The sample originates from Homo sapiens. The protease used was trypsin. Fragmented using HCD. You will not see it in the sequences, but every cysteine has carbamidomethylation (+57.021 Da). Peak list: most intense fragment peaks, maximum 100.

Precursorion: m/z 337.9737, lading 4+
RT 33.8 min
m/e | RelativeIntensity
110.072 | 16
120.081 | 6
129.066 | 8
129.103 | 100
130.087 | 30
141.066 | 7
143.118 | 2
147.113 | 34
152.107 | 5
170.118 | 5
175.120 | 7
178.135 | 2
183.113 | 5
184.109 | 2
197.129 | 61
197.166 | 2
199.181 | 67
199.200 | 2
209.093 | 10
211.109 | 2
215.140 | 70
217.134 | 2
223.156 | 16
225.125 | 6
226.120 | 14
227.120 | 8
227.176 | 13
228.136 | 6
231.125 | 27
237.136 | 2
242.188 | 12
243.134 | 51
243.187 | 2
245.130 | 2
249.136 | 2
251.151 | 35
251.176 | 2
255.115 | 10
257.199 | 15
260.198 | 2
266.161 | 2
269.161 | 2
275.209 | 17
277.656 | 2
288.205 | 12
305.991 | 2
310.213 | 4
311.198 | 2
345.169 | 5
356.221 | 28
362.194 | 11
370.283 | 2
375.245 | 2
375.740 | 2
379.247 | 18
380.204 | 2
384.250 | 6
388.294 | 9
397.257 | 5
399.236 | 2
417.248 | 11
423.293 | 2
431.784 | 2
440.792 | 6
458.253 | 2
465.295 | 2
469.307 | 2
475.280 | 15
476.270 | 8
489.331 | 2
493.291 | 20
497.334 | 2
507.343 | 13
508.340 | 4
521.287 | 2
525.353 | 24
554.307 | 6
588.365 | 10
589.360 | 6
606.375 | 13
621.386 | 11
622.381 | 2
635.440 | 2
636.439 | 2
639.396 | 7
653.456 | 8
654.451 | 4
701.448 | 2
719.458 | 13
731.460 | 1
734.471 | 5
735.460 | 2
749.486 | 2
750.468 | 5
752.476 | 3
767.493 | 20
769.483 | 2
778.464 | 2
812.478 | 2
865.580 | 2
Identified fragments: y1-H2O at 129.103, a2 at 215.140, b2 at 243.134, y1 at 147.113, y1-NH3 at 130.087, b3 at 356.221, y4 at 525.353, internal INKH at 493.291, y6 at 767.493, internal KHI at 379.247, y2 at 275.209, Imm-H at 110.072, y2-H2O at 257.199, y4-H2O at 507.343, y3 at 388.294, b2-H2O at 225.125, y7^2 at 440.792, y6^2 at 384.250, y6-NH3 at 750.468, y3-H2O at 370.283, y8^2 at 497.334, internal NKH at 380.204, y6-NH3^2 at 375.740, b4 at 469.307
Putative peptide: LELLINKHIKK (99%)
Modified residues: none
Formula: C63H113N17O15
Calculated monoisotopic mass: 1347.8602 Da
Mass error: +4.1 ppm
Protein match: Tumor necrosis factor ligand superfamily member 8 (TNFSF8, P32971)
Position in protein: 160-170
Protein's organism: Homo sapiens
Neutral mass: 1347.866 Da
Order taken from the database: L1-E2, N6-K7